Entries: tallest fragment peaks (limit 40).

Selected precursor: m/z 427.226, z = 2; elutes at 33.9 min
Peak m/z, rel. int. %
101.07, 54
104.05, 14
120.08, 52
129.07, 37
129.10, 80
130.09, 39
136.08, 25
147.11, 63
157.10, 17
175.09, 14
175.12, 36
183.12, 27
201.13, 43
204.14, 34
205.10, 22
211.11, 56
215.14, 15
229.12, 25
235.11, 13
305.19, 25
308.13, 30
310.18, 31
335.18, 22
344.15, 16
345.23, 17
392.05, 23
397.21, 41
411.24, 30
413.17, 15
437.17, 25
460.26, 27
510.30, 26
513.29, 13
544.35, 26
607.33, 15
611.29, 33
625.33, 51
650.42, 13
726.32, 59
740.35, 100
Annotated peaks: y1 = 147.11; y2 = 310.18; y3 = 397.21; y4 = 510.30; y5 = 625.33; y6 = 740.35; b2 = 229.12; b3 = 344.15; y1-H2O = 129.10; y1-NH3 = 130.09; b2-H2O = 211.11; a2 = 201.13; imm(Y) = 136.08
Assignment: LDDISYK (0.99)
Mods: none
Chemical formula: C38H60N8O14
Calculated mass: 852.4229 Da
Backbone bonds with an ion: 6 of 6
Protein: Energy-coupling factor ABC transporter ATP-binding protein (RAK27_12350, A0AAW9K4F4)
Position in protein: 7-13
Protein's organism: Carnobacterium maltaromaticum
Order not shown by the fragments: none
Apparently also in the isolation window: IRENASFDVAR (3+), giving y1 = 175.12; y3 = 345.23; y4 = 460.26; b4 = 513.29; y5 = 607.33

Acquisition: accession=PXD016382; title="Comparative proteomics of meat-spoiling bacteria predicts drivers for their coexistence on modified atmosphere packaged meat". The sample: material: bacterial cells; medium: meat simulation medium; time: exponential growth phase. The enzyme used for digestion was trypsin. Fragmentation: HCD; instrument: Q Exactive HF-X.